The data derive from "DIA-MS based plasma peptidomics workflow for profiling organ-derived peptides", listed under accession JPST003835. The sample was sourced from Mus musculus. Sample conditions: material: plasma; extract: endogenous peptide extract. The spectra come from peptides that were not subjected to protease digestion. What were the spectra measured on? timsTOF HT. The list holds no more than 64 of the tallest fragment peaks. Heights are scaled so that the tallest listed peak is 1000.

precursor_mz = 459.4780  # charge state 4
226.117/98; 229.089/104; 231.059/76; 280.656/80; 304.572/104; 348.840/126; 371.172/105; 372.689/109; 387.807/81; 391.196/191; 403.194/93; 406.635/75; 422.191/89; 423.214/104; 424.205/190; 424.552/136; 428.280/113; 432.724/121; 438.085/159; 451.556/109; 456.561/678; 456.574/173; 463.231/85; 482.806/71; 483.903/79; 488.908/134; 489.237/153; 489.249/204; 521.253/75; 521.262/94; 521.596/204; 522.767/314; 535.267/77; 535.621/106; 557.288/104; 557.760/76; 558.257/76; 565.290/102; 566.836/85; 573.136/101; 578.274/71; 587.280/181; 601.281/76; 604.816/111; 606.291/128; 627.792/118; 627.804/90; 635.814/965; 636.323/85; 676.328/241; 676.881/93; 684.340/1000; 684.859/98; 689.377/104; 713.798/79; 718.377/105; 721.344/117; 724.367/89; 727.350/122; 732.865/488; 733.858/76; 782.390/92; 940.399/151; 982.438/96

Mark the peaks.
684.34 → y12++
635.81 → y11++
456.56 → y12+++
732.87 → y13++
522.77 → y9++
391.20 → y14++++
424.21 → y11+++
587.28 → y10++
488.91 → y13+++
348.84 → y9+++
727.35 → y6-NH3
428.28 → y3
372.69 → y6++
371.17 → b4
565.29 → b6
521.26 → y14+++
578.27 → y10-H2O++

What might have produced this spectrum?
LGCPPPPEGKDNSDRPR
Confidence in the match: near certain, 99%